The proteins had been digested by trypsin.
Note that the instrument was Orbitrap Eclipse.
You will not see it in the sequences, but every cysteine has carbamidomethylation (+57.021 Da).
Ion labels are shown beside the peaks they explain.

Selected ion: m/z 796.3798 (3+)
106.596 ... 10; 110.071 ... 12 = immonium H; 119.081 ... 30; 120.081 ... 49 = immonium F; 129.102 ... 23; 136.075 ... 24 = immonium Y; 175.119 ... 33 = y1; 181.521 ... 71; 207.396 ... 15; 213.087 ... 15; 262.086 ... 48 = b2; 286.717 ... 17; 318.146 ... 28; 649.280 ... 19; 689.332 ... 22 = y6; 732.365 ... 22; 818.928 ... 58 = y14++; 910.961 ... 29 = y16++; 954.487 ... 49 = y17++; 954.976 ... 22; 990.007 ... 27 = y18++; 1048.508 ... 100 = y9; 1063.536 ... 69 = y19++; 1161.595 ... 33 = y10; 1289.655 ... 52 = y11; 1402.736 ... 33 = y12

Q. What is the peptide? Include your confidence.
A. TCFASPSPHLQLPYVNAEEAR
Posterior probability: 90%
Other possibilities: nothing close

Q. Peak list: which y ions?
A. y1, y6, y9, y10, y11, y12, y14, y16, y17, y18 and y19.

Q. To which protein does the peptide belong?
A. Filamin/ABP280 repeat-containing protein (TGME49_271780, S8F1N8), residues 1741 to 1761.

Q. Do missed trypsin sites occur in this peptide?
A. No missed cleavages.